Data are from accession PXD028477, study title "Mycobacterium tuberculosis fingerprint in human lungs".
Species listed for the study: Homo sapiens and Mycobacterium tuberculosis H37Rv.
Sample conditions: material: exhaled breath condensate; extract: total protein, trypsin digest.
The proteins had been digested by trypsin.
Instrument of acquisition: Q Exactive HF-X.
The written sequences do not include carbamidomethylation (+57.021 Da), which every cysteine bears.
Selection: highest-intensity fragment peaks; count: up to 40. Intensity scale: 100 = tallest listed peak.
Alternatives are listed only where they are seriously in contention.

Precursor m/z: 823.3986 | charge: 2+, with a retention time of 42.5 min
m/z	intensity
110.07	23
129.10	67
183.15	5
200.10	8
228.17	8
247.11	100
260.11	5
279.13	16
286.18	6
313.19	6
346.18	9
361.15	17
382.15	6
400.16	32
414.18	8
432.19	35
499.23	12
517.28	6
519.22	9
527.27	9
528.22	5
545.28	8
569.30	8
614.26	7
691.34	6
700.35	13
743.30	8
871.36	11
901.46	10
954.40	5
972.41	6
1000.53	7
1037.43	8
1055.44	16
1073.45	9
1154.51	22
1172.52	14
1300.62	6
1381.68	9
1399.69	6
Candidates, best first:
1. DFHVDEQTTVKVPM (prob. 99%)
Modifications: none
Monoisotopic mass: 1644.7818 Da
Share of listed intensity explained: 58%
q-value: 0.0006
Protein's organism: Bos taurus
Measured neutral mass: 1644.783 Da
Stretches of unproven order: D1-H3, P13-M14
Marked peaks: 247.11 = y2, 346.18 = y3, 400.16 = b3, 499.23 = b4, 614.26 = b5, 743.30 = b6, 871.36 = b7, 972.41 = b8, 1073.45 = b9, 1172.52 = b10, 1300.62 = b11, 1399.69 = b12, 700.35 = b12^2, 382.15 = b3-H2O, 954.40 = b8-H2O, 1055.44 = b9-H2O, 528.22 = b9-H2O^2, 1154.51 = b10-H2O, 1381.68 = b12-H2O, 691.34 = b12-H2O^2, 228.17 = internal VK, 110.07 = imm. H